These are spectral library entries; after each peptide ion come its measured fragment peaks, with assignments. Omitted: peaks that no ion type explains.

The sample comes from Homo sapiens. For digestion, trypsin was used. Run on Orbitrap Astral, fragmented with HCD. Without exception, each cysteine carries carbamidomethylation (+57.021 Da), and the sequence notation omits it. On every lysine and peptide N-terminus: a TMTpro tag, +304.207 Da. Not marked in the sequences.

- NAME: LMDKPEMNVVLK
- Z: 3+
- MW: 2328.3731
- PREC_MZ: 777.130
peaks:
305.213:78 (cleaved tag)|390.299:18 (a1)|418.299:33 (b1)|451.316:58 (y1)|549.343:30 (b2)
564.405:53 (y2)|661.884:31 (b6²⁺)|663.468:24 (y3)|664.364:100 (b3)|727.404:60 (b7²⁺)
762.534:36 (y4)|784.422:82 (b8²⁺)|876.589:19 (y5)|1007.616:28 (y6)|1233.710:28 (y8)
Confidence: 99%

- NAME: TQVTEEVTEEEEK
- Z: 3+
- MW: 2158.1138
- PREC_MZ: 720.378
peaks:
173.128:6 (int(VT-CO))|183.113:17 (int(VT-H2O))|201.124:14 (int(VT))|203.102:28 (int(TE-CO))|213.086:20 (int(TE-H2O))
231.098:53 (int(TE))|241.082:36 (int(EE-H2O))|259.091:54 (int(EE))|305.214:31 (cleaved tag)|342.129:7 (int(TEE-H2O))
360.140:28 (int(TEE))|406.264:10 (b1)|451.319:100 (y1)|489.182:8 (int(TEEE))|534.319:53 (b2)
562.349:11 (y2-H2O)|580.363:58 (y2)|605.395:22 (a3)|633.387:80 (b3)|691.393:11 (y3-H2O)
709.405:55 (y3)|716.426:18 (b4-H2O)|734.434:45 (b4)|820.435:14 (y4-H2O)|835.486:6 (a5)
838.447:28 (y4)|845.469:14 (b5-H2O)|863.478:70 (b5)|964.530:9 (a6)|967.490:16 (y5)
974.506:6 (b6-H2O)|992.522:76 (b6)|1068.534:17 (y6)|1091.588:20 (b7)
Confidence: 99%